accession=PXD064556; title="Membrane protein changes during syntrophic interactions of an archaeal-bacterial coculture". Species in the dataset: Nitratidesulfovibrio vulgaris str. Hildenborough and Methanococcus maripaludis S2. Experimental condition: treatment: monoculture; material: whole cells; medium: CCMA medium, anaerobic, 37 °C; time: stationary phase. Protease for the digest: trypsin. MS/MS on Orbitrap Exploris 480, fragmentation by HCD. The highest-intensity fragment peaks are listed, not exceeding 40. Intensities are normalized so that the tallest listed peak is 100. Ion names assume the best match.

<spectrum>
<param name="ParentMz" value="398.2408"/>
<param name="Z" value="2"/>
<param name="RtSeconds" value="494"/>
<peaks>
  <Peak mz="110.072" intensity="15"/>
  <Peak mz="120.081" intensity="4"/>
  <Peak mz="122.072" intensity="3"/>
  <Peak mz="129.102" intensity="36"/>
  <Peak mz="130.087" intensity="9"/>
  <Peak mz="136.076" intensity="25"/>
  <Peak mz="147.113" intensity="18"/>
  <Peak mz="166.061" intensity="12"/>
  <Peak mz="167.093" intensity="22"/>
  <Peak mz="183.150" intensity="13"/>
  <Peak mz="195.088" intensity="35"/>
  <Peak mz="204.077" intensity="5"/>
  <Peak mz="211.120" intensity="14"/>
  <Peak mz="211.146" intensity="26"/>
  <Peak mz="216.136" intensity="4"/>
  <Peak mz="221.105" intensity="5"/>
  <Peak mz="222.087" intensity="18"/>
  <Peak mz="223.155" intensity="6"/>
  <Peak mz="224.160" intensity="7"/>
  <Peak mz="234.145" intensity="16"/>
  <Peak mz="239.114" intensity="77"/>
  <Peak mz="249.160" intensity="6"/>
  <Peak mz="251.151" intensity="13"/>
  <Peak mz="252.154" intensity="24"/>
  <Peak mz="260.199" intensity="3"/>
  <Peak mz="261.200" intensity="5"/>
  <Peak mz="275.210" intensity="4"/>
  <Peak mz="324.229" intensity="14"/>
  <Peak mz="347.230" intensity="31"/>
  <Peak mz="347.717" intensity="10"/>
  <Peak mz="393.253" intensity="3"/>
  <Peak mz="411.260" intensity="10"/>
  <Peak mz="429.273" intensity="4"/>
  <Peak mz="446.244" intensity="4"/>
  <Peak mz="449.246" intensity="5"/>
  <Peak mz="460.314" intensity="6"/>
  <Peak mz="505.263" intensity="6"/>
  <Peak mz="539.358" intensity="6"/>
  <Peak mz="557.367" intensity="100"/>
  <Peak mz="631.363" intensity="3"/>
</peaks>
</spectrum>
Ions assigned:
ion	m/z
immonium H	110.072
y1-H2O	129.102
y1-NH3	130.087
y1	147.113
int. PI-CO	183.150
a2	211.120
int. PI	211.146
y2-H2O	216.136
b2-H2O	221.105
y2	234.145
b2	239.114
int. PIL	324.229
y3	347.230
y6^2	347.717
int. PILS	411.260
y4	460.314
y5-H2O	539.358
y5	557.367
b6-H2O	631.363
Proposed peptide: THPILSK 0.99
Modifications: none
Theoretical neutral mass: 794.4650 Da
Share of listed intensity explained: 66%
Organism: Methanococcus maripaludis
Measured neutral mass: 794.467 Da
Order taken from the database: none